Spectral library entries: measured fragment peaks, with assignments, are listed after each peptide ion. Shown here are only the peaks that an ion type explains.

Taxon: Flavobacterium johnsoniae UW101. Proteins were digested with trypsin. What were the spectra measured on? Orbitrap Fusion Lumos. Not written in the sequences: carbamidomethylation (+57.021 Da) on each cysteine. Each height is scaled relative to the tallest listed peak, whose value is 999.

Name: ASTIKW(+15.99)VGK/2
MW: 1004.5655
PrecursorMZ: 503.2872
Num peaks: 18
129.101 999 y1-H2O
130.085 313 y1-NH3
131.081 178 a2
147.112 494 y1
159.075 142 b2
204.133 359 y2
242.112 400 b3-H2O
260.123 95 b3
303.201 211 y3
415.248 71 y7-H2O^2
424.254 123 y7^2
467.769 215 y8^2
487.263 538 y4-H2O
505.274 192 y4
633.368 458 y5
746.451 239 y6
847.498 196 y7
934.524 79 y8
ID confidence: very likely, 90%

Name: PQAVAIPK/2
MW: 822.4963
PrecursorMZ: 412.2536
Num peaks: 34
101.070 34 Q immonium
101.106 29 K immonium
129.101 189 y1-H2O
130.085 45 y1-NH3
147.112 177 y1
171.112 57 internal-AV
172.107 14 internal-QA-CO
198.123 101 a2
200.102 29 internal-QA
226.117 373 b2
226.154 203 y2-H2O
227.138 30 y2-NH3
242.149 226 internal-AVA
244.164 999 y2
280.128 30 b3-NH3
297.154 318 b3
299.170 52 internal-QAV
355.229 39 internal-AVAI
357.247 37 y3
368.227 64 a4
370.207 148 internal-QAVA
379.196 34 b4-NH3
396.222 169 b4
428.284 35 y4
439.264 120 a5
450.232 99 b5-NH3
467.259 295 b5
527.351 18 y5
552.347 44 a6
563.315 20 b6-NH3
580.342 56 b6
598.389 94 y6
709.422 27 y7-NH3
726.446 58 y7
ID confidence: near certain, 99%

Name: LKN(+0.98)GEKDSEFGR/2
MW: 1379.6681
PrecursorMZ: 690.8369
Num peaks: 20
175.117 84 y1
242.185 174 b2
357.210 120 b3
379.206 210 y3
419.703 49 y7^2
512.735 99 y9^2
543.275 48 b5
561.242 45 y10-H2O^2
570.247 472 y10^2
595.278 458 y5
625.291 80 y11-H2O^2
634.294 495 y11^2
671.367 48 b6
681.829 237 prec-H2O^2
710.305 337 y6
838.397 276 y7
967.435 83 y8
1024.459 547 y9
1122.470 102 y10-NH3
1139.485 999 y10
ID confidence: near certain, 99%